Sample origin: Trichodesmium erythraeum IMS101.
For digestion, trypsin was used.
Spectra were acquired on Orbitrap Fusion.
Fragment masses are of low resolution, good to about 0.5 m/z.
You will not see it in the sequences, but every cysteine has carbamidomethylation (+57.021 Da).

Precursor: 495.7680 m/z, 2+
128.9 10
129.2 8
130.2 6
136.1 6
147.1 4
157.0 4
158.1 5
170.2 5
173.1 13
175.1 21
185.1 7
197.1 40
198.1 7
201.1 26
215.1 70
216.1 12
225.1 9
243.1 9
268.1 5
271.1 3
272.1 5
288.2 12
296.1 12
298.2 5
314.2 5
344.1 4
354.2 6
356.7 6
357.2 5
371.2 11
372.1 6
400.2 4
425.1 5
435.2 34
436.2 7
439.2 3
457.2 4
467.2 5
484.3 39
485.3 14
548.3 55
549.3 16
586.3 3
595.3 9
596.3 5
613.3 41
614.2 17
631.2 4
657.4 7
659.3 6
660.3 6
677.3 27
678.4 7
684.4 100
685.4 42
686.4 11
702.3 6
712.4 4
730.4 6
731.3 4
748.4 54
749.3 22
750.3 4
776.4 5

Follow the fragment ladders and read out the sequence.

Since the precursor at m/z 495.7680 has charge 2+, its neutral mass is 989.521 Da.

Starting from water plus a proton (19.018), the y series reads from the C-terminus:
y1 175.1: +156.1 = R
y2 288.2: +113.1 = L/I
y3 435.2: +147.0 = maybe F, or M(+15.99)
y4 548.3: +113.1 = L/I
y5 677.3: +129.0 = E
y6 748.4: +71.1 = A
From the last y ion up to MH+: 242.1 = a gap consistent with E + L/I, or K/Q + N

b series | from N-terminus | start H+ (1.007):
b2 243.1: +242.1 = a gap consistent with E + L/I, or K/Q + N
b3 314.2: +71.1 = A

Result: [242.1 Da]AEL[147.0 Da]LR, incomplete where a mass is shown. L stands for leucine or isoleucine, which have the same mass.

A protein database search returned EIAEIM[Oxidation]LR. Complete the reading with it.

242.1 = EI (calculated 242.127)
147.0 = M[Oxidation] (calculated 147.035)
The whole peptide comes to 989.522 Da, against 989.521 measured.

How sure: near certain
Interpreted peaks: y(1)-H2O at 157.0 | y(1)-NH3 at 158.1 | y(1) at 175.1 | a(2) at 215.1 | b(2)-H2O at 225.1 | b(2) at 243.1 | y(2)-NH3 at 271.1 | y(2) at 288.2 | b(3)-H2O at 296.1 | b(3) at 314.2 | b(4)-H2O at 425.1 | y(3) at 435.2 | y(3) iso1 at 436.2 | y(4) at 548.3 | y(4) iso1 at 549.3 | y(5)-H2O at 659.3 | y(5) at 677.3 | y(5) iso1 at 678.4 | y(6)-H2O at 730.4 | y(6) at 748.4 | y(6) iso1 at 749.3